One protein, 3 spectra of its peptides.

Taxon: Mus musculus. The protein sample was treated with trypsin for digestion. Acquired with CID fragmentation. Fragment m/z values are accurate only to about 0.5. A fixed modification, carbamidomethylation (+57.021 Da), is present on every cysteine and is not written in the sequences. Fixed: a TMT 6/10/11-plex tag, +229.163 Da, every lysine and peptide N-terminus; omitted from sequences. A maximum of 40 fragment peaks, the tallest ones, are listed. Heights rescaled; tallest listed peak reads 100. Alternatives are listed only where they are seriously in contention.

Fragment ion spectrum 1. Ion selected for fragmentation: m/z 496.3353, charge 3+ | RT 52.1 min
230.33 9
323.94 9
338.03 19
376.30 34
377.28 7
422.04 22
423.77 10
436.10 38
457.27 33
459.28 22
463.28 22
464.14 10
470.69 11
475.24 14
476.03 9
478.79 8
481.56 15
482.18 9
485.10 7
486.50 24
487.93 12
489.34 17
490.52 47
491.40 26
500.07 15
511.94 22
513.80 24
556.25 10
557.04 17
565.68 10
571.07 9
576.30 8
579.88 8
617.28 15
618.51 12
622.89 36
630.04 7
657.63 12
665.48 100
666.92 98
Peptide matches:
1. KSPVQLK, fairly confident, 85%
Peaks accounted for: y1 at 376.30, y1 isotope at 377.28, b4++ at 436.10, y2 at 489.34, precursor-H2O+++ at 490.52, b5++ at 500.07, y3 at 617.28

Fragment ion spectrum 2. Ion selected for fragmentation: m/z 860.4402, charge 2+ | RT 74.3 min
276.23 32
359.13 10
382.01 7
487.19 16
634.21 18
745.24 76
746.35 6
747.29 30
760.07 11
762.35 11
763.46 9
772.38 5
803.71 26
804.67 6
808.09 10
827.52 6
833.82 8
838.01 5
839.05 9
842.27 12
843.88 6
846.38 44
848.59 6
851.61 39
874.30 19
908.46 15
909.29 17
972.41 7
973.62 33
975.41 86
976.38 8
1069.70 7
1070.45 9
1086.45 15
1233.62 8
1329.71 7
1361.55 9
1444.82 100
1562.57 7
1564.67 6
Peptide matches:
1. EQFLVEPQEDTR, confident, 99%
Peaks accounted for: y2 at 276.23, b1 at 359.13, b2 at 487.19, b3 at 634.21, y6 at 745.24, y6 isotope at 746.35, b4 at 747.29, b5 at 846.38, precursor-H2O++ at 851.61, y7 at 874.30, b6 at 975.41, b6 isotope at 976.38, y9 at 1086.45, y10 at 1233.62, b9 at 1329.71, y11 at 1361.55, b10 at 1444.82

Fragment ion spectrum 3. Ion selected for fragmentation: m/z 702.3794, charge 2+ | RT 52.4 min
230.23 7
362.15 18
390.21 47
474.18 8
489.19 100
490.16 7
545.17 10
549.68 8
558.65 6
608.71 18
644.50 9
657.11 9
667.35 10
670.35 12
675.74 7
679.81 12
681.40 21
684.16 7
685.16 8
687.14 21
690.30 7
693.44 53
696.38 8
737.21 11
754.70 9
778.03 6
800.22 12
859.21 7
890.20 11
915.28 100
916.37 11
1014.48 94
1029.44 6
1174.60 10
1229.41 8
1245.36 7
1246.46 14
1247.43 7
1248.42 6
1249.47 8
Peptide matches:
1. CPSLLDNSLR, confident, 99%
Peaks accounted for: a1 at 362.15, b1 at 390.21, y4 at 489.19, y4 isotope at 490.16, b4 at 687.14, precursor-H2O++ at 693.44, b5 at 800.22, b6 at 915.28, b6 isotope at 916.37, y9 at 1014.48, b7 at 1029.44, b9 at 1229.41

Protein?
Ubiquitin carboxyl-terminal hydrolase 11 (Usp11, Q99K46).

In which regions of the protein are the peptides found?
EQFLVEPQEDTR (179-190), CPSLLDNSLR (653-662), KSPVQLK (735-741).

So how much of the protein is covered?
29 of 921 residues, which is 3%.